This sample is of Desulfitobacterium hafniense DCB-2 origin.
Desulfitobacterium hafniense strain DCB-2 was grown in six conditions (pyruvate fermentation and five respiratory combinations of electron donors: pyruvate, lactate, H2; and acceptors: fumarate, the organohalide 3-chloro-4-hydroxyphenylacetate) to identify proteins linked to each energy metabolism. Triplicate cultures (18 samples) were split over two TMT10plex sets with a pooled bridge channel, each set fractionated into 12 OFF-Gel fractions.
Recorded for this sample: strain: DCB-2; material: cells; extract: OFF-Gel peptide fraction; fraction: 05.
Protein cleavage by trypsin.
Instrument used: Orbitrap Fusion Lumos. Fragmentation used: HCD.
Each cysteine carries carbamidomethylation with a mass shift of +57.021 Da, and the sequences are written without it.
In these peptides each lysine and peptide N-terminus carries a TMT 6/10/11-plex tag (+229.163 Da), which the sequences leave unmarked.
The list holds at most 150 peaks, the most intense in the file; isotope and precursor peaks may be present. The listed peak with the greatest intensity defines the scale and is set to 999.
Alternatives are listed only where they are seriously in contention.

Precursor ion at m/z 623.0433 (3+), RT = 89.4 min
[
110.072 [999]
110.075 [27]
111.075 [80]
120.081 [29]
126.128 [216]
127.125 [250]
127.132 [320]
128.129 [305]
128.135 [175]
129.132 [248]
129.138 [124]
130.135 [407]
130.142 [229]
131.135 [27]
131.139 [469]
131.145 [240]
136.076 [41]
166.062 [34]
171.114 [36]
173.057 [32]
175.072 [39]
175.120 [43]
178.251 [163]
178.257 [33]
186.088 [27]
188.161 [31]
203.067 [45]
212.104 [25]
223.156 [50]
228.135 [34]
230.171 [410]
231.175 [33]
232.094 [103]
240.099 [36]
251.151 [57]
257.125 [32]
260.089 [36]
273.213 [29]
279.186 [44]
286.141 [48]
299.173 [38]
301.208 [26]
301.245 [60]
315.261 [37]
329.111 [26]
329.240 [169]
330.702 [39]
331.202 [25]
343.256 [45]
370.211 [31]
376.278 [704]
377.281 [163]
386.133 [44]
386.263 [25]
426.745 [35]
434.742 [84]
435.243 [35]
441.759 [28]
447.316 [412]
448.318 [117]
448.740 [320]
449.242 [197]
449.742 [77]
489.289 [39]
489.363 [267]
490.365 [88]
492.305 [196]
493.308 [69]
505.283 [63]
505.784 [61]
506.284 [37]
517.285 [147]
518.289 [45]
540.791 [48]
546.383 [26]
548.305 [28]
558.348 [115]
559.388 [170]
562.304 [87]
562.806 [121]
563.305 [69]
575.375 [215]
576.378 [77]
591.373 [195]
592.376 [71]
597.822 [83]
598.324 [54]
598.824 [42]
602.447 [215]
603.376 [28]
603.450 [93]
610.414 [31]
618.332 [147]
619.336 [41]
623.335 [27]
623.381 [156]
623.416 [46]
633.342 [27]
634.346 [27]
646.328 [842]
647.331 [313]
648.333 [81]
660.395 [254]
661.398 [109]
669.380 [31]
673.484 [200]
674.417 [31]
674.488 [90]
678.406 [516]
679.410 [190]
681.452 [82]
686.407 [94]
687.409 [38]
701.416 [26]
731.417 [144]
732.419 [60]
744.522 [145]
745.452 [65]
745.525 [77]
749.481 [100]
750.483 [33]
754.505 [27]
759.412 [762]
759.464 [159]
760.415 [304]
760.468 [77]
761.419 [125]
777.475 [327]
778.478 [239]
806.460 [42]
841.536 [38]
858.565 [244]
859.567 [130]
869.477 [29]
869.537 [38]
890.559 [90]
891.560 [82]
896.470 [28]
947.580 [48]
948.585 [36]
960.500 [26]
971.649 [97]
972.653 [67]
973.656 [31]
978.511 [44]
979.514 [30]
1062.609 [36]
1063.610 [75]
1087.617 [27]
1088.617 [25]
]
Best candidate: ASEEIHLNAALLK
Assignment confidence: almost certain
Modifications: only the fixed ones
Calculated mass: 1866.0980 Da
Precursor mass error: +5.4 ppm
Matched intensity: 64%
From protein: 4Fe-4S ferredoxin-type domain-containing protein (Dhaf_3083, B8G045)
Organism: Desulfitobacterium hafniense
Termini: one end was not made by the enzyme
Residues whose order the peaks leave open: S2-E3
Annotated peaks:
- imm(H), 110.072
- imm(H) iso1, 111.075
- reporter ion, 126.128
- reporter ion, 127.125
- reporter ion, 127.132
- reporter ion, 128.129
- reporter ion, 128.135
- reporter ion, 129.132
- reporter ion, 129.138
- reporter ion, 130.135
- reporter ion, 130.142
- reporter ion, 131.135
- reporter ion, 131.139
- reporter ion, 131.145
- internal-NA, 186.088
- internal-IH-CO, 223.156
- internal-LN, 228.135
- tag ion, 230.171
- tag ion iso1, 231.175
- internal-IH, 251.151
- internal-NAA, 257.125
- a1, 273.213
- internal-LNA, 299.173
- b1, 301.208
- internal-LNAA, 370.211
- y1, 376.278
- y1 iso1, 377.281
- b6^2+, 448.740
- b6^2+ iso1, 449.242
- b6^2+ iso2, 449.742
- a3, 489.289
- y2, 489.363
- y2 iso1, 490.365
- b7^2+, 505.283
- b7^2+ iso1, 505.784
- b7^2+ iso2, 506.284
- b3, 517.285
- b3 iso1, 518.289
- b8^2+, 562.304
- b8^2+ iso1, 562.806
- b8^2+ iso2, 563.305
- b9^2+, 597.822
- b9^2+ iso1, 598.324
- b9^2+ iso2, 598.824
- y3, 602.447
- y3 iso1, 603.450
- a4, 618.332
- a4 iso1, 619.336
- b10^2+, 633.342
- b4, 646.328
- b4 iso1, 647.331
- b4 iso2, 648.333
- y4, 673.484
- y4 iso1, 674.488
- a5, 731.417
- a5 iso1, 732.419
- y5, 744.522
- y5 iso1, 745.525
- b5, 759.412
- b5 iso1, 760.415
- b5 iso2, 761.419
- y6-NH3, 841.536
- y6, 858.565
- y6 iso1, 859.567
- b6, 896.470
- y7, 971.649
- y7 iso1, 972.653
- y7 iso2, 973.656